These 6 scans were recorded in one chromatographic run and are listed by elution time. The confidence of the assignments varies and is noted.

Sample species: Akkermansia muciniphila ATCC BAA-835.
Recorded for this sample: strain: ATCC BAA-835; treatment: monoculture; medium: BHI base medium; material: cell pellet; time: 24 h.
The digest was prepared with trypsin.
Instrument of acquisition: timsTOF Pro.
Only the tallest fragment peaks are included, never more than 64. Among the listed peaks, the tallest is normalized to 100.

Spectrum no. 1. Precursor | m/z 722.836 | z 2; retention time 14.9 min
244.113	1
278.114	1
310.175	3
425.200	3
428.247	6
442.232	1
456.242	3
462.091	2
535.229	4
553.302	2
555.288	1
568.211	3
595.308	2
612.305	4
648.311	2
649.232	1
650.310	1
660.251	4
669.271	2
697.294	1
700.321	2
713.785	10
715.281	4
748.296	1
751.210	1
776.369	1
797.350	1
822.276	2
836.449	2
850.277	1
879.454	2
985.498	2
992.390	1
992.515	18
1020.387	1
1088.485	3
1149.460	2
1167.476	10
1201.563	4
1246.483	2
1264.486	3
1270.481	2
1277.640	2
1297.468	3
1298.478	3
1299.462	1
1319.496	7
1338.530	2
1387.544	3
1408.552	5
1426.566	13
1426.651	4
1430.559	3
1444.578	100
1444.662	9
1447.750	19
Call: GWITN[-17.0265]NQIEAC[+57.0215]R
Certainty: less likely, 20%
Not ruled out: GWITNN[-17.0265]QIEAC[+57.0215]R [less likely, 20%]
Localization is not certain.
Fragment assignments (top candidate): 535.229 [y4] | 648.311 [y5] | 776.369 [y6] | 797.350 [b7] | 1088.485 [y9] | 1201.563 [y10] | 1444.662 [prec]

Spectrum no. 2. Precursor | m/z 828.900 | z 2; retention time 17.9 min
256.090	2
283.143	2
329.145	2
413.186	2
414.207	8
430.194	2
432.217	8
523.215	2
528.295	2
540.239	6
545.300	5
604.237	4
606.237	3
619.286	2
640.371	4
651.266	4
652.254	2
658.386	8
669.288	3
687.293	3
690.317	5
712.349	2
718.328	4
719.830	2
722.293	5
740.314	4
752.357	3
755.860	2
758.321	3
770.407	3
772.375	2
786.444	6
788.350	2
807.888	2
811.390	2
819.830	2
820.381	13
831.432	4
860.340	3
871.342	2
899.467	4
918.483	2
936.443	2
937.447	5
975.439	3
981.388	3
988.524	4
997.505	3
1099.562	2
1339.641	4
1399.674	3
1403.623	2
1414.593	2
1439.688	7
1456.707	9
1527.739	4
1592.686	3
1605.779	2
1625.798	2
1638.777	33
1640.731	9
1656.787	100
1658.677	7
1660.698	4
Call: EAQTQE[-18.0106]AMQLLAEGR
Certainty: about even, 60%
Not ruled out: EAQT[-18.0106]QEAMQLLAEGR [less likely, 25%]
Localization is not certain.
Fragment assignments (top candidate): 329.145 [b3] | 414.207 [y4-H2O] | 430.194 [b4] | 432.217 [y4] | 540.239 [b5-H2O] | 545.300 [y5] | 640.371 [y6-H2O] | 651.266 [b6-H2O] | 652.254 [b6-NH3] | 658.386 [y6] | 669.288 [b6] | 740.314 [b7] | 755.860 [y14-NH3++] | 786.444 [y7] | 820.381 [prec-NH3++] | 899.467 [y8-H2O] | 988.524 [y9] | 1099.562 [y10] | 1439.688 [y13-NH3] | 1456.707 [y13] | 1527.739 [y14] | 1656.787 [prec]

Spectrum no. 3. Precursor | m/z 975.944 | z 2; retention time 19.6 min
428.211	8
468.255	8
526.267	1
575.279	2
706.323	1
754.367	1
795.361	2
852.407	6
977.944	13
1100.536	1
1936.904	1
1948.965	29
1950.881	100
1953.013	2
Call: RPVDPEDAFEPFGW[+31.9898]EK
Certainty: less likely, 30%
Fragment assignments: 468.255 [b4] | 795.361 [y6] | 1950.881 [prec]

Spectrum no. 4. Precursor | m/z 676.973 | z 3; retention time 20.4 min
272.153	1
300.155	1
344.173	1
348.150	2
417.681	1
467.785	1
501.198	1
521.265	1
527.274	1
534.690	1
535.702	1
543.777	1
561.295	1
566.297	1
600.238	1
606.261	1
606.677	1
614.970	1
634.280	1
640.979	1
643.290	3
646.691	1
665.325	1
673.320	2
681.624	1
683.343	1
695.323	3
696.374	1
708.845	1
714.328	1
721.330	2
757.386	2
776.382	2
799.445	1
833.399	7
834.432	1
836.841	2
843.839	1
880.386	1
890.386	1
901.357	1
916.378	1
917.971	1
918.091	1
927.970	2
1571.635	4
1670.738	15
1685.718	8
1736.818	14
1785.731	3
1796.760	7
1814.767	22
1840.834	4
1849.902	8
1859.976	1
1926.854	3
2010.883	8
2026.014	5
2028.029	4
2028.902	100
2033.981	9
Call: TLELDDNDNLQDTFIPK with a calcium ion in place of two protons (+37.947 Da) (unlocalised)
Certainty: less likely, 35%
Fragment assignments: 606.261 [y10-NH3++] | 643.290 [y16+++] | 1685.718 [y14] | 1785.731 [b15] | 1796.760 [y15-H2O] | 1814.767 [y15] | 2028.902 [prec]

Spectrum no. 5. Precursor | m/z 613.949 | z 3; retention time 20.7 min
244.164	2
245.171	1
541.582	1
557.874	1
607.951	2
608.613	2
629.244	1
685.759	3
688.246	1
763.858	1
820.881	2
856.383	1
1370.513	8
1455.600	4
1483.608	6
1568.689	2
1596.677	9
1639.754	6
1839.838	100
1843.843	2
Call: unknown

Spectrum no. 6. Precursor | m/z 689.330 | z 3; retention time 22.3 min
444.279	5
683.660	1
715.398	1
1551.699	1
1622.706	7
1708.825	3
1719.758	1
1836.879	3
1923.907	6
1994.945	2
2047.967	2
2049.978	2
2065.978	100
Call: AASQGVEGSGWGILGVDPISK with a calcium ion in place of two protons (+37.947 Da); the site is not settled
Certainty: about even, 40%
Fragment assignments: 444.279 [y4] | 683.660 [prec-NH3+++] | 715.398 [y7] | 1622.706 [b17] | 1708.825 [y17] | 1719.758 [b18] | 1836.879 [y18] | 1923.907 [y19] | 1994.945 [y20] | 2065.978 [prec]